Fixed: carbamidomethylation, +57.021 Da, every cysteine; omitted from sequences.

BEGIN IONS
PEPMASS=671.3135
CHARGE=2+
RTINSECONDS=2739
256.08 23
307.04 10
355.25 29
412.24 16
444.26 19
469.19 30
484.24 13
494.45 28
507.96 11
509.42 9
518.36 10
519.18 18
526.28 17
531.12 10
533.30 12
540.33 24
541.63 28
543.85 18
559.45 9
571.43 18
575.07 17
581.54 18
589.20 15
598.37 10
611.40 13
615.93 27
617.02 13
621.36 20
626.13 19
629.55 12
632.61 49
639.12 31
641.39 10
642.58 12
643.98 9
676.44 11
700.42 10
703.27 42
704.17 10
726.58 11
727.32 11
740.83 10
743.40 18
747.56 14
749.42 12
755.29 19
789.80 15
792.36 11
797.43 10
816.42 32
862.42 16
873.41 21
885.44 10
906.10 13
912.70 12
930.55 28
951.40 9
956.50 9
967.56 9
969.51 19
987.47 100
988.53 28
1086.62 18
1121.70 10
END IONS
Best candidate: [+27.9949]-INVGGGLSGDHCK
Chance of being right: 85%
Not ruled out: none
Mods: formylation on the N-terminus
Molecular formula: C54H88N18O20S
Calculated monoisotopic mass: 1340.6143 Da
Precursor mass error: -1.4 ppm
Intensity explained: 42%
Backbone bonds with an ion: 8 of 12
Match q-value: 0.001
Order taken from the database: I1-N2, S8-D10, C12-K13
Peak labels: 256.08 [b2]; 307.04 [y2]; 355.25 [b3]; 412.24 [b4]; 444.26 [y3]; 469.19 [b5]; 494.45 [y10(2+)]; 526.28 [b6]; 543.85 [y11(2+)]; 621.36 [b7-H2O]; 703.27 [y6]; 704.17 [y6 iso1]; 816.42 [y7]; 873.41 [y8]; 930.55 [y9]; 987.47 [y10]; 988.53 [y10 iso1]; 1086.62 [y11]

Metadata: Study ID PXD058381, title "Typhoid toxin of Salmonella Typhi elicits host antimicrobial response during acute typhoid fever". Organism of origin: Homo sapiens. Conditions of this sample: material: blood plasma, immunodepleted of 14 abundant proteins. The protein sample was treated with trypsin for digestion. Instrument = LTQ Orbitrap Elite; fragmentation = CID. Fragment masses are of low resolution, good to about 0.5 m/z.